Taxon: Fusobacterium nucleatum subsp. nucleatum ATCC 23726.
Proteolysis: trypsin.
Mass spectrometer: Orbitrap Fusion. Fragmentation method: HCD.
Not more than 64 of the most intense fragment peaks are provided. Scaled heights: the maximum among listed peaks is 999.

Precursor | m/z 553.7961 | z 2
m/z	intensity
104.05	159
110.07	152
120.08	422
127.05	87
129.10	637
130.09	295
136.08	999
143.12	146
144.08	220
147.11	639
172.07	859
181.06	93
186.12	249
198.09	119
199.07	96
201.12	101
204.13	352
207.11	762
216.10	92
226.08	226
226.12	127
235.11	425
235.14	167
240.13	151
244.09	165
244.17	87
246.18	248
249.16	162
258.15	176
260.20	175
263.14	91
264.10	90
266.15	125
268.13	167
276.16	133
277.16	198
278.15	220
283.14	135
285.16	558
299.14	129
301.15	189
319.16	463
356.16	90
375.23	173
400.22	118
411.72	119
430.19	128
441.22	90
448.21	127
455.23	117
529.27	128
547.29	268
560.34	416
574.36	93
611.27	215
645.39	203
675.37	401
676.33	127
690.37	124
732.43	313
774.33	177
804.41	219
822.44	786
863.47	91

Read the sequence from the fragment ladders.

The neutral mass calculated from the precursor m/z 553.7961 and charge 2+ is 1105.578 Da.

Reading the y ions from the C-terminus, with water plus a proton (19.018) as the start:
y1 147.11: +128.09 = K
y2 276.16: +129.05 = E
y3 375.23: +99.07 = V
y5 560.34: +185.11 = a gap, perhaps G + K
y6 675.37: +115.03 = a gap consistent with D
y7 822.44: +147.07 = F
From the last y ion to the whole peptide (MH+): 284.14 = a gap, perhaps F + H, or Q + R

b series from the N-terminal end, starting value H+ (1.007):
b2 172.07: +171.06 = a gap, perhaps G + N
b3 285.16: +113.09 = L/I

These steps get as far as <gap 171.06>LF<gap 115.03><gap 185.11>VEK, leaving the gaps open. L = Leu or Ile.

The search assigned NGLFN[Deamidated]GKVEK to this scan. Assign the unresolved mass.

The gap of 171.06 is NG, calculated 171.064.
The gap of 115.03 is N[Deamidated], calculated 115.027.
The gap of 185.11 is GK, calculated 185.116.
The peptide's calculated mass is 1105.577 Da.

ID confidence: confident, 99%
What each peak is: 147.11 = y1; 276.16 = y2; 375.23 = y3; 560.34 = y5; 675.37 = y6; 822.44 = y7; 411.72 = y7++; 172.07 = b2; 285.16 = b3; 129.10 = y1-H2O; 130.09 = y1-NH3; 258.15 = y2-H2O; 268.13 = b3-NH3; 144.08 = a2; 301.15 = internal N[Deamidated]GK; 400.22 = internal N[Deamidated]GKV; 120.08 = imm. F